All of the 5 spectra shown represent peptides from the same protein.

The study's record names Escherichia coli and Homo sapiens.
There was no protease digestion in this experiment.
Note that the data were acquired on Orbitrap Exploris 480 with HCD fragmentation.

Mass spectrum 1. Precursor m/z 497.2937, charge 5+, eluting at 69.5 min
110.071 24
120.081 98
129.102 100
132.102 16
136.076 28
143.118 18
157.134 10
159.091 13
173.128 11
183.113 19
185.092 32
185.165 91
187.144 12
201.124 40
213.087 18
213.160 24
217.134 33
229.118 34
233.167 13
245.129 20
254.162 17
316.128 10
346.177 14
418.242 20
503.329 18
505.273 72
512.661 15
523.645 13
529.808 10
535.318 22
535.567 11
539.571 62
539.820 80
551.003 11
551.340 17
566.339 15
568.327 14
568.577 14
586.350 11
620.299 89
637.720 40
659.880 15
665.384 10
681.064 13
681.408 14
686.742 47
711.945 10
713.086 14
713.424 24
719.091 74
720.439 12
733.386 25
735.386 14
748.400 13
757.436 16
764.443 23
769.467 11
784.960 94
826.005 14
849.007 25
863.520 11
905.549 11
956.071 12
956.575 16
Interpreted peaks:
| m/z | ion |
|---|---|
| 120.081 | imm F |
| 185.092 | internal DP-CO |
| 185.165 | a2 |
| 201.124 | internal LD-CO |
| 213.087 | internal DP |
| 213.160 | b2 |
| 217.134 | internal PF-CO |
| 229.118 | internal LD |
| 245.129 | internal PF |
| 346.177 | internal PFT |
| 418.242 | y4 |
| 505.273 | y5 |
| 523.645 | y14+++ |
| 535.318 | y10-H2O++ |
| 566.339 | y15+++ |
| 620.299 | y6 |
| 637.720 | y17+++ |
| 686.742 | y18+++ |
| 719.091 | y19+++ |
| 733.386 | y7 |
| 757.436 | y20+++ |
| 784.960 | y14++ |
| 849.007 | y15++ |
| 905.549 | y16++ |
| 956.071 | y17++ |
| 956.575 | y17++ 13C |
Proposed peptide: VLDPFTIKPLDRKLILDSARAT (99%)

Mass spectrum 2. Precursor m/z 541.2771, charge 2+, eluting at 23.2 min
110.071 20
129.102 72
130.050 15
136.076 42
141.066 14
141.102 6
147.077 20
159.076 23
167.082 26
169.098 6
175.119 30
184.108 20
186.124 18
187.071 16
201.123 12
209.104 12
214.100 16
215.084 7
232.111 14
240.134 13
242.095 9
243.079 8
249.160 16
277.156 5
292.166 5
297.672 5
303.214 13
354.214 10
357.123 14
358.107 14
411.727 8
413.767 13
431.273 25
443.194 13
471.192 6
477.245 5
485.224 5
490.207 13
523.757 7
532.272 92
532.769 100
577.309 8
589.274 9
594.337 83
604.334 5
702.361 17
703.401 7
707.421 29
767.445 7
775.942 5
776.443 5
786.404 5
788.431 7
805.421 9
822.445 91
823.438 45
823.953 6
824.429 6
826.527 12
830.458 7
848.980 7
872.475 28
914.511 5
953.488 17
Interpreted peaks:
| m/z | ion |
|---|---|
| 136.076 | imm Y |
| 175.119 | y1 |
| 232.111 | a2 |
| 242.095 | b2-H2O |
| 243.079 | b2-NH3 |
| 249.160 | internal IY-CO |
| 277.156 | internal IY |
| 297.672 | y4++ |
| 303.214 | y2 |
| 354.214 | y5++ |
| 357.123 | b3-H2O |
| 358.107 | b3-NH3 |
| 411.727 | y6++ |
| 431.273 | y3 |
| 471.192 | b4-NH3 |
| 477.245 | y7++ |
| 532.272 | p-H2O++ |
| 532.769 | p-NH3++ |
| 577.309 | y4-NH3 |
| 594.337 | y4 |
| 707.421 | y5 |
| 805.421 | y6-NH3 |
| 822.445 | y6 |
| 953.488 | y7 |
Proposed peptide: QMDIYQKR (99%)

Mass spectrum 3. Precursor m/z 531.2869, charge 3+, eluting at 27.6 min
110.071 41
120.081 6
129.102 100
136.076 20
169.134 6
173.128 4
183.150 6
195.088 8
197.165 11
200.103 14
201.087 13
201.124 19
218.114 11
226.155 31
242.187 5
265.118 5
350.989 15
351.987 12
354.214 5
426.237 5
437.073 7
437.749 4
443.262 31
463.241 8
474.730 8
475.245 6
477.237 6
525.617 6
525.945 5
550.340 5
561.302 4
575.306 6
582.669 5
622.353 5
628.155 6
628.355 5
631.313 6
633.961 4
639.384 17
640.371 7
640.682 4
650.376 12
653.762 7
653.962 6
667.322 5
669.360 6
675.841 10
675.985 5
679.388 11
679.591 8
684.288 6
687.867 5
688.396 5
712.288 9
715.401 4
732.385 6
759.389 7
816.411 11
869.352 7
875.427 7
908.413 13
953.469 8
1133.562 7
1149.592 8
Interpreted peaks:
| m/z | ion |
|---|---|
| 110.071 | imm H |
| 200.103 | y2-H2O |
| 201.087 | y2-NH3 |
| 218.114 | y2 |
| 242.187 | b2 |
| 354.214 | internal PKQ |
| 426.237 | y4-NH3 |
| 443.262 | y4 |
| 477.237 | b9++ |
| 525.617 | p-NH3+++ |
| 550.340 | internal PVPKQ |
| 575.306 | b11++ |
| 622.353 | y6-NH3 |
| 639.384 | y6 |
| 667.322 | y13-NH3++ |
| 675.841 | y13++ |
| 687.867 | b13++ |
| 732.385 | y14++ |
| 759.389 | b7 |
| 816.411 | b8 |
| 953.469 | b9 |
| 1149.592 | b11 |
Proposed peptide: KISSDLDGHPVPKQA (99%)

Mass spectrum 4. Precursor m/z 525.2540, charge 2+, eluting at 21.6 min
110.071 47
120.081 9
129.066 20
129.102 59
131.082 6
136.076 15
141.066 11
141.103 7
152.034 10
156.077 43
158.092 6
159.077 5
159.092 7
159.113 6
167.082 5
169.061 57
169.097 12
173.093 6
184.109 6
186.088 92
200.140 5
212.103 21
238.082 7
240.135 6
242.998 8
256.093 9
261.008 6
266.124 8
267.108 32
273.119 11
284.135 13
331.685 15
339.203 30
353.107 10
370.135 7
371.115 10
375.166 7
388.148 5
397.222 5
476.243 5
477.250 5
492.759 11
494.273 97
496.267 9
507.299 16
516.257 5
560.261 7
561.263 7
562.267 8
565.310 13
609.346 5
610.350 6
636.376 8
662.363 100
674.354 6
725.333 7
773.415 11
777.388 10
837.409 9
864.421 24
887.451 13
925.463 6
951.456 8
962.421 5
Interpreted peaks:
| m/z | ion |
|---|---|
| 110.071 | imm H |
| 141.103 | internal PA-CO |
| 156.077 | y1 |
| 158.092 | a2 |
| 169.061 | b2-NH3 |
| 169.097 | internal PA |
| 186.088 | b2 |
| 256.093 | b3-NH3 |
| 266.124 | y2-H2O |
| 267.108 | y2-NH3 |
| 273.119 | b3 |
| 284.135 | y2 |
| 331.685 | y6++ |
| 339.203 | internal PLQ |
| 370.135 | b4-H2O |
| 388.148 | b4 |
| 397.222 | y3 |
| 477.250 | y4-NH3 |
| 494.273 | y4 |
| 565.310 | y5 |
| 662.363 | y6 |
| 777.388 | y7 |
| 864.421 | y8 |
Proposed peptide: GQSDPAPLQH (99%)

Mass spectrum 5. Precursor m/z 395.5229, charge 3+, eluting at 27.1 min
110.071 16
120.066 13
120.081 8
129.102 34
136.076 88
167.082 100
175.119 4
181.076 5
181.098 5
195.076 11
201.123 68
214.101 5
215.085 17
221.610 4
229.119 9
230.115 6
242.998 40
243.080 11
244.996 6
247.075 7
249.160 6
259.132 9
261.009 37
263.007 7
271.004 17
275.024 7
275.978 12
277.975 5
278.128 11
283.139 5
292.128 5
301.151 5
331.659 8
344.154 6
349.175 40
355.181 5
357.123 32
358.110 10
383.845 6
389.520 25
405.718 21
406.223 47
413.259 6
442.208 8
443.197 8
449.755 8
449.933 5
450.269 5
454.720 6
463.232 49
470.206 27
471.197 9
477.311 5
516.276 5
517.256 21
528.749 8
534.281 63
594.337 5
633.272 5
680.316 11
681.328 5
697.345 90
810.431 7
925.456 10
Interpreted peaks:
| m/z | ion |
|---|---|
| 136.076 | imm Y |
| 201.123 | internal DI-CO |
| 229.119 | internal DI |
| 243.080 | b2-NH3 |
| 247.075 | internal MD |
| 259.132 | y4-NH3++ |
| 278.128 | y2 |
| 292.128 | internal YQ |
| 349.175 | y5++ |
| 357.123 | b3-H2O |
| 358.110 | b3-NH3 |
| 389.520 | p-H2O+++ |
| 405.718 | y6++ |
| 406.223 | y3 |
| 413.259 | internal QKR |
| 454.720 | y7-NH3++ |
| 463.232 | y7++ |
| 470.206 | b4-H2O |
| 517.256 | y4-NH3 |
| 528.749 | y8++ |
| 534.281 | y4 |
| 633.272 | b5-H2O |
| 680.316 | y5-NH3 |
| 697.345 | y5 |
| 810.431 | y6 |
| 925.456 | y7 |
Proposed peptide: QMDIYQKRC (99%)

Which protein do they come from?
Transketolase (TKT, P29401, Homo sapiens).

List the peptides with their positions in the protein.
KISSDLDGHPVPKQA (102-116), GQSDPAPLQH (188-197), QMDIYQKR (198-205), QMDIYQKRC (198-206), VLDPFTIKPLDRKLILDSARAT (531-552).

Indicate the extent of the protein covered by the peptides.
56 out of 623 residues (9%).